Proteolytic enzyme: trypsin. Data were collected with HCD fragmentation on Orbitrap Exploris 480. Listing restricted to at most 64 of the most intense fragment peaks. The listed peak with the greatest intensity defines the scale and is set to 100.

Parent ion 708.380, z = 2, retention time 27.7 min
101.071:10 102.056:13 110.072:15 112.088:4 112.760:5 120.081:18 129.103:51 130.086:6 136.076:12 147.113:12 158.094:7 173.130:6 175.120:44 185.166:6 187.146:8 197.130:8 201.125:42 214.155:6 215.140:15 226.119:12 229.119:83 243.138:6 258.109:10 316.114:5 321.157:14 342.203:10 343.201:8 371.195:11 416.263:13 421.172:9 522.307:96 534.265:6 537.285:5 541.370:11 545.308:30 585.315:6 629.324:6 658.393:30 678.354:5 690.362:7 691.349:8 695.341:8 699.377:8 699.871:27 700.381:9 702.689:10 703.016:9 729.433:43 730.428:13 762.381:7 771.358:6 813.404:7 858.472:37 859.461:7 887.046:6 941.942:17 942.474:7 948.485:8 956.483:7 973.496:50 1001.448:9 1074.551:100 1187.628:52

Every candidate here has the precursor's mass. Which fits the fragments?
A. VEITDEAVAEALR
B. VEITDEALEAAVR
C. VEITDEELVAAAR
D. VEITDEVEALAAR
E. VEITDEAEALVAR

Answer: B (VEITDEALEAAVR). b and y ions matched: 9 for A, 11 for B, 8 for C, 8 for D and 9 for E.

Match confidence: 99%
Matched peaks: 102.056: imm(E); 112.088: imm(R-NH3); 158.094: y1-NH3+; 175.120: y1+; 187.146: int IT-CO; 197.130: int IT-H2O; 201.125: a2+; 215.140: int IT; 229.119: b2+; 316.114: int DEA; 342.203: b3+; 371.195: int EAAV; 416.263: y4+; 545.308: y5+; 585.315: y11-H2O++; 658.393: y6+; 699.377: p-H2O++; 699.871: p-NH3++; 729.433: y7+; 858.472: y8+; 956.483: y9-NH3+; 973.496: y9+; 1074.551: y10+; 1187.628: y11+